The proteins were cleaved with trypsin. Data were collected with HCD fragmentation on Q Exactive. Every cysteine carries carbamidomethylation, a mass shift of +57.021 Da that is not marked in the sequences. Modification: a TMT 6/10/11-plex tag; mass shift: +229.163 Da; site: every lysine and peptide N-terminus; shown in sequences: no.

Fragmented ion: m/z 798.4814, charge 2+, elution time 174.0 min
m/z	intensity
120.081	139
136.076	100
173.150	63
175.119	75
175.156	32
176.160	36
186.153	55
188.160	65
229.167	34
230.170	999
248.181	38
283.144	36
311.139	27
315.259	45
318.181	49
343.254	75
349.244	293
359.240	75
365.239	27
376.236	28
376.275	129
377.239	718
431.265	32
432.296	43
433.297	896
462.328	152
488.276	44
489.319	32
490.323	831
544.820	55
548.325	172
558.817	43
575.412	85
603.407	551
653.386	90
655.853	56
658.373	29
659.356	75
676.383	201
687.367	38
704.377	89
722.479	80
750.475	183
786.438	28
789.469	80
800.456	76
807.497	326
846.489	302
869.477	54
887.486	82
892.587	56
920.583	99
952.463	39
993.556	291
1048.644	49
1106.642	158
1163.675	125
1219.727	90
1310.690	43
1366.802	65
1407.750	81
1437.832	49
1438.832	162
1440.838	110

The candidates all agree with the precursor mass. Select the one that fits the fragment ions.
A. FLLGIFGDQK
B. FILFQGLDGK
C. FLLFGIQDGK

Answer C: FLLFGIQDGK.

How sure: 99%
Annotation:
immonium F: 120.081
tag ion: 230.170
int(LFG): 318.181
a1: 349.244
y1: 376.275
b1: 377.239
int(LLFG): 431.265
y2: 433.297
a2: 462.328
y7-H2O²⁺: 488.276
b2: 490.323
y8-H2O²⁺: 544.820
y3: 548.325
a3: 575.412
b3: 603.407
y4-H2O: 658.373
y4-NH3: 659.356
y4: 676.383
a4: 722.479
b4: 750.475
y5: 789.469
b5: 807.497
y6: 846.489
a6: 892.587
b6: 920.583
y7: 993.556
b7: 1048.644
y8: 1106.642
b8: 1163.675
y9: 1219.727